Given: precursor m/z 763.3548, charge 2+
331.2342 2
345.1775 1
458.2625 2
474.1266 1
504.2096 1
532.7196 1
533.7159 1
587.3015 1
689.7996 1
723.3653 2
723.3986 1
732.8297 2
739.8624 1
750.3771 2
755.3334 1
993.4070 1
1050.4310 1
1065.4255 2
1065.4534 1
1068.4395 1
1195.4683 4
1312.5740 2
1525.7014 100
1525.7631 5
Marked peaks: 331.2342 y3, 1068.4395 y8, 345.1775 b3, 458.2625 b4, 587.3015 b5, 750.3771 b6, 993.4070 b7, 532.7196 b8²⁺, 1195.4683 b9, 1050.4310 y8-H2O, 1525.7014 precursor
Top candidate: KSEIEYY(+79.97)AMLAK
P(correct): 75%
Not ruled out: KSEIEY(+79.97)YAMLAK (15%)
Positional isomers that this scan does not fully resolve.
From protein: Large ribosomal subunit protein eL30 (RPL30, P62888)
Residues: 57-68

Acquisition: The material is from Homo sapiens. Conditions of this sample: strain: HEK293T; material: cell lysate; extract: TiO2 phosphopeptide enrichment. Cleavage enzyme: trypsin.